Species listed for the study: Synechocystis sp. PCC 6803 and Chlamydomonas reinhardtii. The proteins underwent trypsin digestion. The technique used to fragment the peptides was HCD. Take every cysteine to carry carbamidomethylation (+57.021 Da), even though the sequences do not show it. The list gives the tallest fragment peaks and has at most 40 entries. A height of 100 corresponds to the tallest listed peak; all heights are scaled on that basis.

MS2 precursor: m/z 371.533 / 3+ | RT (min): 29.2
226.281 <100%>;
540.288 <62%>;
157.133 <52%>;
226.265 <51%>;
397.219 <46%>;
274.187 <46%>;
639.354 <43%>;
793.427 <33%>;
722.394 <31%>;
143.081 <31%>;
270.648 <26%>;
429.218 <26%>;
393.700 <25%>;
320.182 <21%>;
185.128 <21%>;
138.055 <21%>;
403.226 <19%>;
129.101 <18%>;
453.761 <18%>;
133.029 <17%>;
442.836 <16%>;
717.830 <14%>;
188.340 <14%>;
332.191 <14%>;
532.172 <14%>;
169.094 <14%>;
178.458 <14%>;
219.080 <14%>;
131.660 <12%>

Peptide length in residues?
Residues: 10.

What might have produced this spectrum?
#1 AALAM[Oxidation]VHEVR: 99%

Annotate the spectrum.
{"b2": 143.081, "y4²⁺": 270.648, "y2": 274.187, "y5²⁺": 320.182, "y6²⁺": 393.700, "y7-CH4SO²⁺": 397.219, "y3": 403.226, "y7²⁺": 429.218, "y4": 540.288, "y5": 639.354, "y6-CH4SO": 722.394, "y7-CH4SO": 793.427}

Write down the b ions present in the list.
b2.